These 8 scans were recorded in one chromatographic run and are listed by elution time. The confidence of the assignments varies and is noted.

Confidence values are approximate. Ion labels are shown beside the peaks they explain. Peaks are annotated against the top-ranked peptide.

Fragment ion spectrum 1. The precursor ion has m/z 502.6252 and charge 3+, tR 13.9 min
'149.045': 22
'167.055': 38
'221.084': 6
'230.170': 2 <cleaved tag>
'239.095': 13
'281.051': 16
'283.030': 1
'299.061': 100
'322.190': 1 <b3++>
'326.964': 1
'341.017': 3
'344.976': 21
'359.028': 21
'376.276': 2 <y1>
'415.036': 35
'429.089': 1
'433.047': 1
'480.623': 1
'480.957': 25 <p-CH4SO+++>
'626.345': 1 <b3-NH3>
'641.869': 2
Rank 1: [+229.1629]-QREPEM[+15.9949]LK[+229.1629] as its M+1 isotope
Certainty: uncertain, 50%
Other candidates: none of these [uncertain, 50%]
Observed mass: 1504.854 Da (M+1 peak)

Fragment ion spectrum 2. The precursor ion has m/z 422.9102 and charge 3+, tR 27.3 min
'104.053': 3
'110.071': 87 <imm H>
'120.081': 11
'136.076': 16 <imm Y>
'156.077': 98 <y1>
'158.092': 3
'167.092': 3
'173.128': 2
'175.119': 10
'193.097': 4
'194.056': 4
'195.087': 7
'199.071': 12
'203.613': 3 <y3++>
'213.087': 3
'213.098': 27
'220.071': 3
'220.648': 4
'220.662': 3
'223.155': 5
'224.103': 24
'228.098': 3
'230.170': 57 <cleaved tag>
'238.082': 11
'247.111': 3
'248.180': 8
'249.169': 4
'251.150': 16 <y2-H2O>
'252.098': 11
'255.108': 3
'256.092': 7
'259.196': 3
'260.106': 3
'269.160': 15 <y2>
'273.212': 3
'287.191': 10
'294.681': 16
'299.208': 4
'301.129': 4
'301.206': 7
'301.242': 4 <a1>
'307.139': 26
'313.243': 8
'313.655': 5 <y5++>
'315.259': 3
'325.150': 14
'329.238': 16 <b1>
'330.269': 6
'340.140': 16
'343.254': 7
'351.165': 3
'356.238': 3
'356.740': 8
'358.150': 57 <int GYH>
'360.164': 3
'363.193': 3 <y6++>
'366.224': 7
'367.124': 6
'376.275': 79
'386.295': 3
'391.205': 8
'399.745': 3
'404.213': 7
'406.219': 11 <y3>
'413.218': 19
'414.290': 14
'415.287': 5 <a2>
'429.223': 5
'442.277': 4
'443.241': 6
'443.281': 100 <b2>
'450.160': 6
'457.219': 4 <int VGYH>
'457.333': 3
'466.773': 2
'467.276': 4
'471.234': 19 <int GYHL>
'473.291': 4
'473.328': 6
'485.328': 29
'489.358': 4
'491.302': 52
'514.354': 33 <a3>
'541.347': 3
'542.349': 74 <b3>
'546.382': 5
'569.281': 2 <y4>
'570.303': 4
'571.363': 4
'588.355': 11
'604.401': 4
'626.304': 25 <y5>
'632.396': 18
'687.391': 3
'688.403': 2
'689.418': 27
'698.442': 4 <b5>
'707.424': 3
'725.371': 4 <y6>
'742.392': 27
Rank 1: [+229.1629]-VNVVGYHLH
Certainty: secure, 99%
Other candidates: nothing close
Mods: a TMT 6/10/11-plex tag on the N-terminus
Molecular formula: C56[13C]4H92N15[15N]O14
Cleavages seen: 8 of 8
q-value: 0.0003
Protein's organism: Oceanidesulfovibrio marinus
Observed mass: 1265.709 Da

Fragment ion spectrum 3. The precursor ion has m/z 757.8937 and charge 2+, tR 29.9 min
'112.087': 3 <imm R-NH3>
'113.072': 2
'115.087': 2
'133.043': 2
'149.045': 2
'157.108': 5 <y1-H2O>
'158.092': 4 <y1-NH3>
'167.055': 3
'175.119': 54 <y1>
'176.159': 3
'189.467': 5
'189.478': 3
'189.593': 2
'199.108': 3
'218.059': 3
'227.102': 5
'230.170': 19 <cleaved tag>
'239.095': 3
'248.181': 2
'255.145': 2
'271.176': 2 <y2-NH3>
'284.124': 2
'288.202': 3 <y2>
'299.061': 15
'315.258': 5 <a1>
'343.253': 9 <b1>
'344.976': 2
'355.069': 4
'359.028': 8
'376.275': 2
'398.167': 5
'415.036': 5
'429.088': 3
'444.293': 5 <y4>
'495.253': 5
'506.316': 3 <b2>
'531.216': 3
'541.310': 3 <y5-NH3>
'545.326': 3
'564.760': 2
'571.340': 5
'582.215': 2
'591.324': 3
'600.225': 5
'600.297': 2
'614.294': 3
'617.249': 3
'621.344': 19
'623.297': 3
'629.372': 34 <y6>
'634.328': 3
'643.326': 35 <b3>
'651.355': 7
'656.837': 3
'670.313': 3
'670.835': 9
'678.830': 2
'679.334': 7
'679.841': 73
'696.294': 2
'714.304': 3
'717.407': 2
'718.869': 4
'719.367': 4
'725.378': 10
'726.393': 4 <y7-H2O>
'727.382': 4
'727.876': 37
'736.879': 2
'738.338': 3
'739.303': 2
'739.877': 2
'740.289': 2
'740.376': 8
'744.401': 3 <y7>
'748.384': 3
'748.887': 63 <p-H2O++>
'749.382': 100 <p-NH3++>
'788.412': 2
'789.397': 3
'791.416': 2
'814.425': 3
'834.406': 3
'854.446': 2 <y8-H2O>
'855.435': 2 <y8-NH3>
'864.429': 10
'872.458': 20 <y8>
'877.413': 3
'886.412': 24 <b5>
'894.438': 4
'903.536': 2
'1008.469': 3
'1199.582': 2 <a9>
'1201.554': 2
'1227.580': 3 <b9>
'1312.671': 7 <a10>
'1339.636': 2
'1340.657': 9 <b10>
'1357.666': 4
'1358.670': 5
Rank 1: [+229.1629]-LYDQDANGVLR and a sodium ion in place of a proton (+21.982 Da), position not fixed by the fragments
Certainty: probable, 90%
Other candidates: nothing close
Protein's organism: Oceanidesulfovibrio marinus
Observed mass: 1513.773 Da

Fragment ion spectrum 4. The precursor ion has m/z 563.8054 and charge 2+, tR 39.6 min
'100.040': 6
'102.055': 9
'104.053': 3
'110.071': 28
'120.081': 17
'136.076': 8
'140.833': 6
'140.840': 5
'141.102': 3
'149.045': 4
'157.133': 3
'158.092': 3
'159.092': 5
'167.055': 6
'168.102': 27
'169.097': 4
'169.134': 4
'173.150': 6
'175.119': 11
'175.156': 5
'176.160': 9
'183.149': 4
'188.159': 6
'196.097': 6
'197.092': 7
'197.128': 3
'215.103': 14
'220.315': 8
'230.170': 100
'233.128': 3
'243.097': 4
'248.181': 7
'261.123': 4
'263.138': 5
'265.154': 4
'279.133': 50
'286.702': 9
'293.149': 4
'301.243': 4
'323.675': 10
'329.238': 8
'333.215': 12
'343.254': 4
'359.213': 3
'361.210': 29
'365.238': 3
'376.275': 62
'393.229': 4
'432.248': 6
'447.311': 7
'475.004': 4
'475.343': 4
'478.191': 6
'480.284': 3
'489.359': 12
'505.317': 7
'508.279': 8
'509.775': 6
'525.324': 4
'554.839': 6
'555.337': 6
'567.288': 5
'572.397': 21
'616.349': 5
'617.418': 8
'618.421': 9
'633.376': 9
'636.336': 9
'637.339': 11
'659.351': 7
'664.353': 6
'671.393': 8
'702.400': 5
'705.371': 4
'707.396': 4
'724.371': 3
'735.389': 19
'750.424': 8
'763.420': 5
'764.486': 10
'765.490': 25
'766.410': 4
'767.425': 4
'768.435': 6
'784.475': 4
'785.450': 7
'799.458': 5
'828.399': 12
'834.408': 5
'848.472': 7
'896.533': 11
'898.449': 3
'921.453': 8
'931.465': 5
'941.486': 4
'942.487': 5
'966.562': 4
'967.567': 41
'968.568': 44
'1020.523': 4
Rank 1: unidentified
Observed mass: 1125.596 Da

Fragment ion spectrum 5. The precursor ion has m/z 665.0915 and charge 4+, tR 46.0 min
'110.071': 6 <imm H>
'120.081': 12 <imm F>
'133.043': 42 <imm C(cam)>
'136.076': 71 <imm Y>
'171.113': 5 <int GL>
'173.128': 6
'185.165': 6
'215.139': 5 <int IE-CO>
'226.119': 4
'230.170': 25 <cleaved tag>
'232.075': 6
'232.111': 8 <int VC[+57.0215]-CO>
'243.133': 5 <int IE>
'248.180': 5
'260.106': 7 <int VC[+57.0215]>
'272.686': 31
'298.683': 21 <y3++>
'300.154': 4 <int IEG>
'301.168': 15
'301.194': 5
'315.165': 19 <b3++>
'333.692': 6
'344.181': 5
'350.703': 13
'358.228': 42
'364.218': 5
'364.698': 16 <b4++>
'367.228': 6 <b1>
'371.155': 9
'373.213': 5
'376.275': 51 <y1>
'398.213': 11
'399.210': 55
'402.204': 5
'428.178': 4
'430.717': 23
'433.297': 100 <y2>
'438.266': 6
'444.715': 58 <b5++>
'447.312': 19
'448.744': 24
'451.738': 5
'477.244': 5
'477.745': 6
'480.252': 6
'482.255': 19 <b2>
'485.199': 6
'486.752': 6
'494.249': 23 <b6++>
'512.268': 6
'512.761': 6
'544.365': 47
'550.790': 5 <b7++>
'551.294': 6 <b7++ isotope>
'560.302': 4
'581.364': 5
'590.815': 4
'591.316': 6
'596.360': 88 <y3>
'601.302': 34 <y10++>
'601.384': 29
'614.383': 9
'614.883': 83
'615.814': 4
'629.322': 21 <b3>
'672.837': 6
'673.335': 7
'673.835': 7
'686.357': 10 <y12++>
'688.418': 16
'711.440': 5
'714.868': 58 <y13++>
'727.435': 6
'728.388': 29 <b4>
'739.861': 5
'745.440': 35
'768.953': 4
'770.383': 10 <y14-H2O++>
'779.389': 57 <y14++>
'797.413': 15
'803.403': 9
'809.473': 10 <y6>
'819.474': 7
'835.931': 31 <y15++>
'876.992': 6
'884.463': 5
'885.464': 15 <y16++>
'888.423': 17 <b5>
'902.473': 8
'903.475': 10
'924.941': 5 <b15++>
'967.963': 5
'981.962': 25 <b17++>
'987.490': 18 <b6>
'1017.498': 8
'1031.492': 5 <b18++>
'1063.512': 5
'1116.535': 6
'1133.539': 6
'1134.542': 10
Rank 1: [+229.1629]-HDFVC[+57.0215]VIEGGLPTGDGGVYGK[+229.1629] with a sodium ion in place of a proton (+21.982 Da) (unlocalised)
Certainty: probable, 90%
Other candidates: nothing close
Protein's organism: Oceanidesulfovibrio marinus
Observed mass: 2656.337 Da

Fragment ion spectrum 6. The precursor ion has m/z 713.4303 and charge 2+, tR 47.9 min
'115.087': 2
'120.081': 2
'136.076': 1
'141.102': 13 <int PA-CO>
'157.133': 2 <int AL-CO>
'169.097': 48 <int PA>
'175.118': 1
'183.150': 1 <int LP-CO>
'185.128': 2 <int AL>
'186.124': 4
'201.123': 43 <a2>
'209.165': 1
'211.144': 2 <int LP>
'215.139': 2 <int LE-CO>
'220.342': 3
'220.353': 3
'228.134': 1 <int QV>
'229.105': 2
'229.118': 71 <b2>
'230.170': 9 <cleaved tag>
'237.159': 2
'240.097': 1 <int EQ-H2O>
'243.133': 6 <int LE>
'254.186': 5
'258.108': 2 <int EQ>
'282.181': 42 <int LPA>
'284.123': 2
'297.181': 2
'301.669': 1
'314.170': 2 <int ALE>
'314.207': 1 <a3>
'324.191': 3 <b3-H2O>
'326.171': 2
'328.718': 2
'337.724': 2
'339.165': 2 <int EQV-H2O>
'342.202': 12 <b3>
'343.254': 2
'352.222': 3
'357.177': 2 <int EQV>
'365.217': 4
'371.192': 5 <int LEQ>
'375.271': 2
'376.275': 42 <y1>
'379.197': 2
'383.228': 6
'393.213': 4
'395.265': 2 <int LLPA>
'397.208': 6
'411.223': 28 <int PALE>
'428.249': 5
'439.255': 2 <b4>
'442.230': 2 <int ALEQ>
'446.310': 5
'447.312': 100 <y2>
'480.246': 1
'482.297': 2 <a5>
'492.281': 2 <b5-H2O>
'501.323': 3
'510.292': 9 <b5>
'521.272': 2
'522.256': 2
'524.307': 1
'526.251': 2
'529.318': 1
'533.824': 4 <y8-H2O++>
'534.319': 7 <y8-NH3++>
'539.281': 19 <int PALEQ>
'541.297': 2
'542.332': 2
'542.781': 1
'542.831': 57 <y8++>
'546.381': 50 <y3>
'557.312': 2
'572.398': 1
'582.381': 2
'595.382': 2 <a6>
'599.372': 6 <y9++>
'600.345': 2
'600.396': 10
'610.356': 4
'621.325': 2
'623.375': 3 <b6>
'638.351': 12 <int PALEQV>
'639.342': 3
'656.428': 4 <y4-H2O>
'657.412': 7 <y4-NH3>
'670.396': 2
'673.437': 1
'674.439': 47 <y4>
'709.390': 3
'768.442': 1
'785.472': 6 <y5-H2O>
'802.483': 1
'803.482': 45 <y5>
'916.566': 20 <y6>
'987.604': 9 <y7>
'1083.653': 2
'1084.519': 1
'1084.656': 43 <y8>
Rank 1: DLLPALEQVAK[+229.1629]
Certainty: secure, 99%
Other candidates: nothing close
Mods: a TMT 6/10/11-plex tag on K11
Molecular formula: C62[13C]4H113N14[15N]O19
Cleavages seen: 9 of 10
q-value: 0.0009
Protein's organism: Oceanidesulfovibrio marinus
Observed mass: 1424.846 Da

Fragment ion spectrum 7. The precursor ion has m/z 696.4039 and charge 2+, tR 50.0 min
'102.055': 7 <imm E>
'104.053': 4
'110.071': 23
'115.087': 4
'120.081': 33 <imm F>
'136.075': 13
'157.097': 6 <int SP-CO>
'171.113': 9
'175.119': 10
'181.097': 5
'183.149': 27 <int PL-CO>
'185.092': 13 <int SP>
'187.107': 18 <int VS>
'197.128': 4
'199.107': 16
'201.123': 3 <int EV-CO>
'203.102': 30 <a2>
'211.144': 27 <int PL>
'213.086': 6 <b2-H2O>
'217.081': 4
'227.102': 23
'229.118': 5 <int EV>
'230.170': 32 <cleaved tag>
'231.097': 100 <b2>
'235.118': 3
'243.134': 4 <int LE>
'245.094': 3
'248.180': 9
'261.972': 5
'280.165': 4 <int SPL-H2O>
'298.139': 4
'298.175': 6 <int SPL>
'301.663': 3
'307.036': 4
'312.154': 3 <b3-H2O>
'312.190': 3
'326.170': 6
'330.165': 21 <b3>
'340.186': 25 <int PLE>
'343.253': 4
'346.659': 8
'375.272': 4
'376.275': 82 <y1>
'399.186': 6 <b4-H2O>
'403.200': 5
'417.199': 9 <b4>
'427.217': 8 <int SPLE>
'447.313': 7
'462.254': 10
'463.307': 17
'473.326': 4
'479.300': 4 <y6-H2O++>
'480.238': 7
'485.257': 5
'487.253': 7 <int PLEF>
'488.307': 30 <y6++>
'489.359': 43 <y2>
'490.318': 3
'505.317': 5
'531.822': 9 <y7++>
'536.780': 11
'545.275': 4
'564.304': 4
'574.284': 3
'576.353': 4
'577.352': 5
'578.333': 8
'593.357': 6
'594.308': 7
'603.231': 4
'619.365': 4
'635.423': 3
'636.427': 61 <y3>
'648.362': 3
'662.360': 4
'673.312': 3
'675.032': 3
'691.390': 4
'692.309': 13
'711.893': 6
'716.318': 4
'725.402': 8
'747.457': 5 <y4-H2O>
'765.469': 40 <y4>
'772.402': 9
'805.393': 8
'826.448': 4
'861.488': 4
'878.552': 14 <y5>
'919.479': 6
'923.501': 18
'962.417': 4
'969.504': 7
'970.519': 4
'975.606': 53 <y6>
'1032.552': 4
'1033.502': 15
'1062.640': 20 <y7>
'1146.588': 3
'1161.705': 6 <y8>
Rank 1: TEVSPLEFLK[+229.1629]
Certainty: secure, 99%
Other candidates: nothing close
Mods: a TMT 6/10/11-plex tag on K10
Molecular formula: C62[13C]4H107N12[15N]O19
Cleavages seen: 8 of 9
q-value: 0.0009
Observed mass: 1390.793 Da

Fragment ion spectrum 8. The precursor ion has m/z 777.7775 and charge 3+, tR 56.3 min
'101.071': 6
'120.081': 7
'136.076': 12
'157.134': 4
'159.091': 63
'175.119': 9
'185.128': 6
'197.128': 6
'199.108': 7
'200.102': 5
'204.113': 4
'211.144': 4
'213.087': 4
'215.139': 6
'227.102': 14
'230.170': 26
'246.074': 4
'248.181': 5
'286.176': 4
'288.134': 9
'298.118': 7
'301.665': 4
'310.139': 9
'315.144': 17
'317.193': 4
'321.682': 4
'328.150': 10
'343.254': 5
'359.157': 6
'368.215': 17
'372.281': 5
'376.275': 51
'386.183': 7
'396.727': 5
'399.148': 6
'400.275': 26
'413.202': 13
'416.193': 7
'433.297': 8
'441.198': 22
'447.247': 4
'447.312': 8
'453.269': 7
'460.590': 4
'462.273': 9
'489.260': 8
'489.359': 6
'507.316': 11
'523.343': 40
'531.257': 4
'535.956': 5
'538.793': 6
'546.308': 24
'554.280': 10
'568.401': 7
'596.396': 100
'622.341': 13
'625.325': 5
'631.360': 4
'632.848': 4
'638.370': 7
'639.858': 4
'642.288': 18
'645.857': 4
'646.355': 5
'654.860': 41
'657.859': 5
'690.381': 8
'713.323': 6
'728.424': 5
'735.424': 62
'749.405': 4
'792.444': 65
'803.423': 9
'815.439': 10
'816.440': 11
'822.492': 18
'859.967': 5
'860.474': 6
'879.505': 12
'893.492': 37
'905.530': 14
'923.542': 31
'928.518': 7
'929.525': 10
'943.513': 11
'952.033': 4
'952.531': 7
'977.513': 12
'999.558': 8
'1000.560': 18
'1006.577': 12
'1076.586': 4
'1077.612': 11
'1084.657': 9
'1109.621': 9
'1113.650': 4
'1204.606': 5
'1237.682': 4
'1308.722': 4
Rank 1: none found
Observed mass: 2330.311 Da

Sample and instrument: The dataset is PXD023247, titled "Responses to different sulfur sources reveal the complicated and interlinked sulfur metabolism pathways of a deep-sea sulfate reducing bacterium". Species sampled: Oceanidesulfovibrio marinus. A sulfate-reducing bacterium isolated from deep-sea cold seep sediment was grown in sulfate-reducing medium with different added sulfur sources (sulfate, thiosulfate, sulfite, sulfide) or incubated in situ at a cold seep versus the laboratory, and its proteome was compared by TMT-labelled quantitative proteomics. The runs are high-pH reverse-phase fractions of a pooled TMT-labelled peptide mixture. Conditions of this sample: run type: fraction series; strain: CS1; material: cells. Cleavage enzyme: trypsin. The mass spectrometer used was Q Exactive Plus, with HCD as the fragmentation method.